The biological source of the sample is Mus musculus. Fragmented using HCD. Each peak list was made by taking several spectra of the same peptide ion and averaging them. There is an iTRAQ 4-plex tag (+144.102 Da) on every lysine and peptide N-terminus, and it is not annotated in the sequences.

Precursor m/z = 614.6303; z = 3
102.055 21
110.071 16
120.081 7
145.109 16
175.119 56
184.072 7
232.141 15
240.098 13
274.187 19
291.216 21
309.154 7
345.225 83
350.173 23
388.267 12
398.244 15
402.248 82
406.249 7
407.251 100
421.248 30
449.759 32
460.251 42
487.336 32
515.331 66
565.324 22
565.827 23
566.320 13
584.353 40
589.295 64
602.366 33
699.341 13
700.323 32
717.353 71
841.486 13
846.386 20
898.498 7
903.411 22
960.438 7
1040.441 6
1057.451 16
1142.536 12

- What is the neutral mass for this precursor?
  In daltons, 1840.869, from (m/z − 1.00728) × 3.

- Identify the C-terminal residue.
  Arginine (R).

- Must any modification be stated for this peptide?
  Yes, specifically phosphorylation on S7.

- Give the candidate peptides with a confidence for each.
  #1 SLGLSLS[+79.9663]GGEQEDAVR [0.95]

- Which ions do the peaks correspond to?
    175.119 y(1)
  274.187 y(2)
  460.251 y(4)
  589.295 y(5)
  717.353 y(6)
  903.411 y(8)
  960.438 y(9)
  232.141 b(1)
  345.225 b(2)
  402.248 b(3)
  515.331 b(4)
  602.366 b(5)
  699.341 y(6)-H2O
  700.323 y(6)-NH3
  350.173 y(6)-H2O++
  1142.536 y(11)-H3PO4
  584.353 b(5)-H2O
  841.486 b(8)-H3PO4
  487.336 a(4)
  102.055 E immonium
  145.109 tag ion

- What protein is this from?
  N-acetyl-D-glucosamine kinase (Nagk, Q9QZ08), residues 70 to 85.